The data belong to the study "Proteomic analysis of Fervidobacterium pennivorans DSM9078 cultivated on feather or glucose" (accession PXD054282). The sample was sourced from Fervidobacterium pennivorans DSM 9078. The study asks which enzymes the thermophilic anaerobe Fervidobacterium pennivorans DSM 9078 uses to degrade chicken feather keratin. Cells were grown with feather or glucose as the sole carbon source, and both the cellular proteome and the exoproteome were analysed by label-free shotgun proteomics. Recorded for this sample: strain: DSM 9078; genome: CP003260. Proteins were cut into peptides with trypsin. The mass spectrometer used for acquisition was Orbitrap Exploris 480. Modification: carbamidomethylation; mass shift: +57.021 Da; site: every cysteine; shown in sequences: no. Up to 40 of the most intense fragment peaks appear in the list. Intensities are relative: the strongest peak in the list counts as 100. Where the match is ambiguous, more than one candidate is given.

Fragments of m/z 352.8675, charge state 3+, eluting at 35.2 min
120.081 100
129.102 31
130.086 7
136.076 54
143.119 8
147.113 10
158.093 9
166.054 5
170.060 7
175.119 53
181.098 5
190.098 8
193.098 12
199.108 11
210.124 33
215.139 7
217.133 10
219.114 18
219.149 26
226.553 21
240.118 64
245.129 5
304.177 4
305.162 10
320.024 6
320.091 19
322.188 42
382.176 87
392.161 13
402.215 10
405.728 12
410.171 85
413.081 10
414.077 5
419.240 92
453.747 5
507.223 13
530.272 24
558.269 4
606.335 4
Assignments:
m/z 147.113: y1
m/z 405.728: y6(2+)
m/z 129.102: y1-H2O
m/z 130.086: y1-NH3
m/z 219.149: a2
m/z 120.081: imm(F)
m/z 136.076: imm(Y)
First choice: FVPQKYFK
Certainty: 90%
Mods: none | Matched intensity: 25% | Bonds covered: 2 of 7 | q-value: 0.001 | Taxon: Fervidobacterium pennivorans | Measured neutral mass: 1055.581 Da | Order not fixed by the main ion series: F1-V2, P3-F7